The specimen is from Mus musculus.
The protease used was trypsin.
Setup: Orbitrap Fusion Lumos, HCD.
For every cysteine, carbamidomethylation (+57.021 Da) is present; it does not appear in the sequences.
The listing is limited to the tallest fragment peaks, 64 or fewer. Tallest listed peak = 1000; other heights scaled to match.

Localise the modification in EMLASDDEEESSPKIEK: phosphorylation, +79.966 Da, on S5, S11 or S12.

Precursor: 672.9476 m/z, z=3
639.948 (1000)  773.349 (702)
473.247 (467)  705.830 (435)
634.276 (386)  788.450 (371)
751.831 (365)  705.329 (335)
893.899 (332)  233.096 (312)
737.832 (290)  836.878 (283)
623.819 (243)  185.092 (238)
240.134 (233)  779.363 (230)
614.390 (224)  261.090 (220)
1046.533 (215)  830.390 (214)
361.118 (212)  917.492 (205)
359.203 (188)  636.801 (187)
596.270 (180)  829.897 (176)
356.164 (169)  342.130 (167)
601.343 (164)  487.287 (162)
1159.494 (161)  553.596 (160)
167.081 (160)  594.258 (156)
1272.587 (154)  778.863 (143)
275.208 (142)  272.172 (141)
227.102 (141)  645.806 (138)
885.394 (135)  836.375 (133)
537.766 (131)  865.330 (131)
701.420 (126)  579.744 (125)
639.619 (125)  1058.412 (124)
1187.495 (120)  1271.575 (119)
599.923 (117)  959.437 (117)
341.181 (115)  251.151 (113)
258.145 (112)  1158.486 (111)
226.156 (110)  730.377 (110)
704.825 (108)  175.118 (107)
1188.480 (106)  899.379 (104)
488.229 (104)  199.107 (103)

The site is S5, and the peptide is written EMLAS(ph)DDEEESSPKIEK. S5 accounts for y7 at 788.450, y8 at 917.492 and y9 at 1046.533, which S11 cannot do. Looking at y7 at 788.450, y8 at 917.492 and y9 at 1046.533, the match is with S5, not with S12.

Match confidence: very high
Marked peaks: [(233.096, "a2"), (258.145, "y2-18"), (261.090, "b2"), (356.164, "b3-18"), (614.390, "y5"), (636.801, "y11-18(2+)"), (645.806, "y11(2+)"), (701.420, "y6"), (737.832, "y13-98(2+)"), (773.349, "y14-98(2+)"), (788.450, "y7"), (829.897, "y15-98(2+)"), (917.492, "y8"), (1046.533, "y9"), (1272.587, "y11-18")]